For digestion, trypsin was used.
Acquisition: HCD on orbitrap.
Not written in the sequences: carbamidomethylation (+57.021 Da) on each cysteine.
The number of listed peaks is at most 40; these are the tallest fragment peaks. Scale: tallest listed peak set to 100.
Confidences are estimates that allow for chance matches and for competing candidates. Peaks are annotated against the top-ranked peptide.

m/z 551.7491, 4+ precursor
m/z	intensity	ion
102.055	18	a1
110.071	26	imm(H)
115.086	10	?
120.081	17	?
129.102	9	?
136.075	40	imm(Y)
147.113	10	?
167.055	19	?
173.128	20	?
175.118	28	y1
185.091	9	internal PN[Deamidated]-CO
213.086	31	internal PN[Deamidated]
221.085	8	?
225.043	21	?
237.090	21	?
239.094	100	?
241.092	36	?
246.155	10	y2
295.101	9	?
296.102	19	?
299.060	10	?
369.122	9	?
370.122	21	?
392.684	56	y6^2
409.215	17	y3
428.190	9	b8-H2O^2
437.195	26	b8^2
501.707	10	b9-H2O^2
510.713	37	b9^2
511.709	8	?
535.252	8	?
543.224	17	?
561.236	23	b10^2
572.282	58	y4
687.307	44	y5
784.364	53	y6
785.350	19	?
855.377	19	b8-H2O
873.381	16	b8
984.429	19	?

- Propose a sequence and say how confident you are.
  ESHPHDVAM[Oxidation]TVEAPN[Deamidated]YYAR
Confidence: 99%

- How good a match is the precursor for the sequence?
  Theory gives m/z 551.7483; the error is then +1.5 ppm.

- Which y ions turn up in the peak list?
  y1, y2, y3, y4, y5 and y6.